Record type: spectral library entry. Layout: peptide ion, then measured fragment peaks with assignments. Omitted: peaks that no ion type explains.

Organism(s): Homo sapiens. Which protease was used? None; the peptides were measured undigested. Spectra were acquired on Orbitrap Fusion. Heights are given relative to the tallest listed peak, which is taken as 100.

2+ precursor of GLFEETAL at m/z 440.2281
74.06, int 5.5 immonium T
86.10, int 100.0 immonium L/I
102.05, int 3.8 immonium E
120.08, int 56.5 immonium F
132.10, int 75.3 y1+
143.12, int 44.5 a2+
145.10, int 5.1 TA-CO internal
171.11, int 14.9 b2+
173.09, int 6.9 TA internal
203.14, int 16.9 y2+
213.09, int 5.1 ET-H2O internal
231.10, int 3.1 ET internal
241.08, int 4.8 EE-H2O internal
249.12, int 14.7 FE-CO internal
259.09, int 3.3 EE internal
277.12, int 20.3 FE internal
304.19, int 5.1 y3+
318.18, int 7.2 b3+
406.16, int 9.0 FEE internal
433.23, int 5.1 y4+
447.23, int 5.2 b4+
507.21, int 4.4 FEET internal
562.28, int 3.2 y5+
576.27, int 5.5 b5+
659.31, int 9.9 b6-H2O+
677.32, int 14.4 b6+
691.33, int 6.1 y6-H2O+
709.34, int 12.3 y6+
720.36, int 7.5 a7+
730.34, int 44.5 b7-H2O+
748.35, int 37.9 b7+
Confidence: firm, 99%